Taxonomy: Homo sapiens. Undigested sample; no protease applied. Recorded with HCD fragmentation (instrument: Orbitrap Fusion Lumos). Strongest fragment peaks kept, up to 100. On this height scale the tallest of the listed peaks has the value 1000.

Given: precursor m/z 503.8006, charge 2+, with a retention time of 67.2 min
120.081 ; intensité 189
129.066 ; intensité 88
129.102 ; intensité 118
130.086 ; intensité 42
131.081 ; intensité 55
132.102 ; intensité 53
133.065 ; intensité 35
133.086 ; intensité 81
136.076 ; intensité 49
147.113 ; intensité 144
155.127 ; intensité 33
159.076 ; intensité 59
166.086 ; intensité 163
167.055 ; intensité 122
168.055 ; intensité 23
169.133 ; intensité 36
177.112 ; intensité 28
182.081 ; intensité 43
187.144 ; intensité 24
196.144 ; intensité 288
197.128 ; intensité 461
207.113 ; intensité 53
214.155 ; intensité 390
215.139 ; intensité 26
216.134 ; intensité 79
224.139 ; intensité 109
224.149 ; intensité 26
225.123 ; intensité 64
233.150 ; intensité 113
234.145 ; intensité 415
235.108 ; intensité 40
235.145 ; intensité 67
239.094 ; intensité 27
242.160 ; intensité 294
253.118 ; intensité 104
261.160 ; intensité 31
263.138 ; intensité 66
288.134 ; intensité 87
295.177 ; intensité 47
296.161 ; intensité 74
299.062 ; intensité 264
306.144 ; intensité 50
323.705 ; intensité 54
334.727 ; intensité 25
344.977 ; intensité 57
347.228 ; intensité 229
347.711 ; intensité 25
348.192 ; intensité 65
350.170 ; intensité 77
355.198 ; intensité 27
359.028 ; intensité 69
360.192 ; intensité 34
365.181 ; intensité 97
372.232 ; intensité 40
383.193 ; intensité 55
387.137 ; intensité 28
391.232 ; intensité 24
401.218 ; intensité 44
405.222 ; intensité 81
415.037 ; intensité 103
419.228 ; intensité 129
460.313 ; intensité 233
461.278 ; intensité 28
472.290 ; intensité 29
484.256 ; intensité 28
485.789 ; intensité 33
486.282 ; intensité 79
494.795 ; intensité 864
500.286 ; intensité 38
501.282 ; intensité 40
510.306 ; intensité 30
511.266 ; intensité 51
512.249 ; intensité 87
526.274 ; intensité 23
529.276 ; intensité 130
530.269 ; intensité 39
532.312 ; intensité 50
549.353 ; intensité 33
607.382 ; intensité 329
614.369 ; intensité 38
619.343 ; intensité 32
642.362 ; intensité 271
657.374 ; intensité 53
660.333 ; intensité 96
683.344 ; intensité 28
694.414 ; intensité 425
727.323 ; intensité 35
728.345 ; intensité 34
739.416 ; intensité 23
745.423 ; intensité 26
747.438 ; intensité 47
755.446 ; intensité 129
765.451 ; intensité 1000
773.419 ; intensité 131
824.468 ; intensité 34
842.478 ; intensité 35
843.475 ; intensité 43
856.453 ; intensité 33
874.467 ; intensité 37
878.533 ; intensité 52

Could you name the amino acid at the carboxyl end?
The residue is lysine (K).

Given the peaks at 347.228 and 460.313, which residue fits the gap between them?
A difference of 113.085 is observed; it matches leucine or isoleucine (L/I), residue mass 113.084.

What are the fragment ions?
120.081 (imm F), 129.102 (y1-H2O+), 130.086 (y1-NH3+), 131.081 (internal AS-CO), 147.113 (y1+), 159.076 (internal AS), 207.113 (internal SF-CO), 214.155 (a2+), 216.134 (y2-H2O+), 224.139 (b2-H2O+), 225.123 (b2-NH3+), 234.145 (y2+), 235.108 (internal SF), 261.160 (internal FL), 288.134 (internal ASF-H2O), 295.177 (b3-H2O+), 296.161 (b3-NH3+), 306.144 (internal ASF), 347.228 (y3+), 347.711 (y6++), 348.192 (internal SFL), 383.193 (b4-NH3+), 419.228 (internal IASF), 460.313 (y4+), 461.278 (internal SFLL), 494.795 (precursor-H2O++), 529.276 (b5-H2O+), 607.382 (y5+), 642.362 (b6-H2O+), 694.414 (y6+), 747.438 (y7-H2O+), 755.446 (b7-H2O+), 765.451 (y7+), 842.478 (b8-H2O+), 878.533 (y8+)

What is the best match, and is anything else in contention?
{"QIASFLLSK": "99%"}

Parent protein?
Inositol 1,4,5-trisphosphate receptor-interacting protein (ITPRIP, Q8IWB1), residues 410 to 418.

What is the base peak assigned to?
m/z 765.451 represents y7+, namely the last 7 residues (ASFLLSK), charge 1+.